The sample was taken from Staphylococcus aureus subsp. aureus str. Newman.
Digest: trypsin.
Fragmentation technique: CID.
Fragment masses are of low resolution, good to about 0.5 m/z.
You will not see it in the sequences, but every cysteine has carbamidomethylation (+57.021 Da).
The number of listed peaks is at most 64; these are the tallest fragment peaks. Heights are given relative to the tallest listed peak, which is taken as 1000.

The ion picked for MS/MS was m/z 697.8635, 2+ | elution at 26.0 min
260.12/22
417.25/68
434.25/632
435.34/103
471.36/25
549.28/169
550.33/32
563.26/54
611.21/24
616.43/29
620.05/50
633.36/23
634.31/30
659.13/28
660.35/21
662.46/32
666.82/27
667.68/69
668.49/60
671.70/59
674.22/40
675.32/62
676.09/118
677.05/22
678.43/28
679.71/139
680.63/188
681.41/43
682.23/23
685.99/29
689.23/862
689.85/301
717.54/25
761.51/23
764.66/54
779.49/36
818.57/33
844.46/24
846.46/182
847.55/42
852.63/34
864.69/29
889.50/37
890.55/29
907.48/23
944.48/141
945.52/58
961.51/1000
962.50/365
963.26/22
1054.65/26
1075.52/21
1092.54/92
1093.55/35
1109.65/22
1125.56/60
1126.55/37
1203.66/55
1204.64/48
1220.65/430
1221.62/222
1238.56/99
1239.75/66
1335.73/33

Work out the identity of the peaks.
417.25 is y3-NH3, 434.25 is y3, 435.34 is y3 13C, 471.36 is b4-NH3, 549.28 is y4, 550.33 is y4 13C, 563.26 is y9++, 616.43 is b5, 678.43 is y5, 689.23 is p-H2O++, 717.54 is b6, 779.49 is y6, 846.46 is b7, 847.55 is b7 13C, 889.50 is y7-H2O, 907.48 is y7, 944.48 is b8-NH3, 945.52 is b8-NH3 13C, 961.51 is b8, 962.50 is b8 13C, 1054.65 is y8, 1075.52 is b9-NH3, 1092.54 is b9, 1093.55 is b9 13C, 1125.56 is y9, 1126.55 is y9 13C, 1203.66 is b10-NH3, 1204.64 is b10-NH3 13C, 1220.65 is b10, 1238.56 is y10, 1239.75 is y10 13C

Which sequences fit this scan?
RLAFQTEDMKR - 99%

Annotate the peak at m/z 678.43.
m/z 678.43: y5, the last 5 residues (EDMKR), charge 1+.